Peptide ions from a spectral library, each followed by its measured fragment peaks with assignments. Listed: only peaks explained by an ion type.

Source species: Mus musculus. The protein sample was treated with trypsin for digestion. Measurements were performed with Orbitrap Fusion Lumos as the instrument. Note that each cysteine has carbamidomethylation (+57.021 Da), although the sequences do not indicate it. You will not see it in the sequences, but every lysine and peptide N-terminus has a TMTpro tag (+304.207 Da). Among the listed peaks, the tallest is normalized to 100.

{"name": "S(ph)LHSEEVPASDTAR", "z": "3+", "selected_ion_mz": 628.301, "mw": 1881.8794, "data": [[110.07,19,"immonium H"],[141.10,3,"PA-CO internal"],[158.09,2,"y1-NH3"],[169.10,4,"PA internal"],[175.12,11,"y1"],[189.09,2,"SE-CO internal"],[199.07,2,"SE-H2O internal"],[217.08,5,"SE internal"],[225.10,2,"HS internal"],[256.13,1,"PAS internal"],[259.09,2,"EE internal"],[305.21,7,"tag ion"],[346.12,5,"SEE internal"],[347.20,29,"y3"],[356.21,13,"b4-H3PO4++"],[359.18,8,"y7++"],[361.68,5,"b3++"],[371.16,4,"PASD internal"],[396.19,4,"b4-H2O++"],[420.73,22,"b5-H3PO4++"],[460.71,5,"b5-H2O++"],[469.72,6,"b5++"],[487.32,31,"b2-H3PO4"],[525.23,4,"b6-H2O++"],[534.79,4,"b7-H3PO4++"],[549.26,7,"y5"],[620.30,12,"y6"],[624.38,28,"b3-H3PO4"],[699.34,4,"y7-H2O"],[700.33,6,"y7-NH3"],[711.41,2,"b4-H3PO4"],[717.35,100,"y7"],[809.39,3,"b4"],[816.42,14,"y8"],[840.45,2,"b5-H3PO4"],[927.45,3,"y9-H2O"],[945.46,12,"y9"],[969.50,46,"b6-H3PO4"],[1056.49,3,"y10-H2O"],[1067.47,16,"b6"],[1068.56,3,"b7-H3PO4"],[1074.50,11,"y10"],[1143.53,3,"y11-H2O"],[1161.54,26,"y11"],[1298.60,2,"y12"]]}
Match probability: 99%

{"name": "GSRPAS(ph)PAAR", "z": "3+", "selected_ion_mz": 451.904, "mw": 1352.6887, "data": [[112.09,30,"immonium R-NH3"],[157.11,9,"y1-H2O"],[158.09,23,"y1-NH3"],[175.12,93,"y1"],[229.13,14,"y2-NH3"],[246.16,10,"y2"],[303.19,14,"b3++"],[305.21,100,"tag ion"],[362.23,10,"b1"],[396.24,10,"y4-H2O"],[397.22,13,"y4-NH3"],[414.24,85,"y4"],[419.24,56,"prec-H3PO4+++"],[449.27,8,"b2"],[483.27,20,"y5-H3PO4"],[554.30,18,"y6-H3PO4"],[588.34,19,"b3-NH3"],[651.36,61,"y7-H3PO4"],[773.46,24,"b5"],[842.48,56,"b6-H3PO4"]]}
Match probability: 99%

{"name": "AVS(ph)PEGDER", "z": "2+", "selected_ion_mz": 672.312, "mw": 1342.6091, "data": [[112.09,4,"immonium R-NH3"],[158.09,6,"y1-NH3"],[175.12,31,"y1"],[286.15,5,"y2-H2O"],[304.16,100,"y2"],[305.21,13,"tag ion"],[348.26,24,"a1"],[376.25,30,"b1"],[475.32,11,"b2"],[476.21,19,"y4"],[544.34,40,"b3-H3PO4"],[702.30,19,"y6"],[770.44,3,"b5-H3PO4"],[771.33,2,"y7-H3PO4"],[868.41,2,"b5"],[870.40,2,"y8-H3PO4"],[942.48,4,"b7-H3PO4"]]}
Match probability: 99%

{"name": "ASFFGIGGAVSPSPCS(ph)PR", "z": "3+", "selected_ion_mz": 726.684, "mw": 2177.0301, "data": [[120.08,15,"immonium F"],[143.12,4,"GI-CO internal"],[157.10,2,"SP-CO internal"],[171.11,1,"GI internal"],[175.12,3,"y1"],[185.09,2,"SP internal"],[186.09,2,"GGA internal"],[187.11,3,"VS internal"],[228.13,3,"GIG internal"],[255.14,1,"y2-NH3"],[258.14,1,"AVS internal"],[272.17,25,"y2"],[285.16,1,"GIGG internal"],[305.21,3,"tag ion"],[341.19,1,"y3-H3PO4"],[348.26,1,"a1"],[348.63,2,"y5++"],[376.25,6,"b1"],[440.67,2,"y7++"],[445.27,1,"b2-H2O"],[463.28,7,"b2"],[501.22,2,"y4-H3PO4"],[582.36,4,"a3"],[592.34,3,"b3-H2O"],[598.28,7,"y5-H3PO4"],[599.20,1,"y4"],[610.35,23,"b3"],[685.31,6,"y6-H3PO4"],[696.25,7,"y5"],[729.42,3,"a4"],[757.42,20,"b4"],[782.36,28,"y7-H3PO4"],[783.28,3,"y6"],[796.43,1,"b5-H2O"],[814.44,100,"b5"],[862.32,2,"y7-H2O"],[869.39,19,"y8-H3PO4"],[880.34,12,"y7"],[899.53,3,"a6"],[927.52,13,"b6"],[956.55,4,"a7"],[967.37,7,"y8"],[968.46,8,"y9-H3PO4"],[984.55,13,"b7"],[1023.56,5,"b8-H2O"],[1041.57,11,"b8"],[1066.43,3,"y9"],[1096.52,2,"y11-H3PO4"],[1112.60,7,"b9"],[1153.54,6,"y12-H3PO4"]]}
Match probability: 99%

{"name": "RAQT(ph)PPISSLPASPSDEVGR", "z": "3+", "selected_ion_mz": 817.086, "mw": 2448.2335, "data": [[141.10,2,"PA-CO internal"],[169.10,2,"PA internal"],[175.12,4,"y1"],[231.16,2,"b1++"],[256.13,2,"PAS internal"],[266.68,2,"b2++"],[305.21,2,"tag ion"],[308.20,2,"PPI internal"],[330.71,3,"b3++"],[331.21,4,"y3"],[395.23,2,"PPIS internal"],[460.25,10,"y4"],[482.26,1,"PPISS internal"],[532.35,1,"b2"],[609.32,2,"b8-H2O++"],[632.42,3,"a3"],[662.31,2,"y6"],[742.34,2,"y7-NH3"],[743.45,100,"b4-H3PO4"],[759.36,12,"y7"],[828.38,3,"y8-H2O"],[840.50,4,"b5-H3PO4"],[846.39,8,"y8"],[917.43,7,"y9"],[937.55,2,"b6-H3PO4"],[996.47,1,"y10-H2O"],[997.46,2,"y10-NH3"],[1014.48,57,"y10"],[1050.64,2,"b7-H3PO4"],[1127.57,4,"y11"],[1137.67,5,"b8-H3PO4"],[1148.61,2,"b7"],[1214.60,5,"y12"],[1224.70,10,"b9-H3PO4"],[1301.63,10,"y13"],[1304.67,4,"b9-H2O"],[1337.78,8,"b10-H3PO4"],[1407.77,2,"a10"],[1414.71,2,"y14"],[1417.75,2,"b10-H2O"],[1435.76,2,"b10"],[1511.77,4,"y15"],[1590.81,5,"y16-H2O"],[1603.85,1,"b12"],[1608.82,34,"y16"],[2449.24,3,"prec"]]}
Match probability: 99%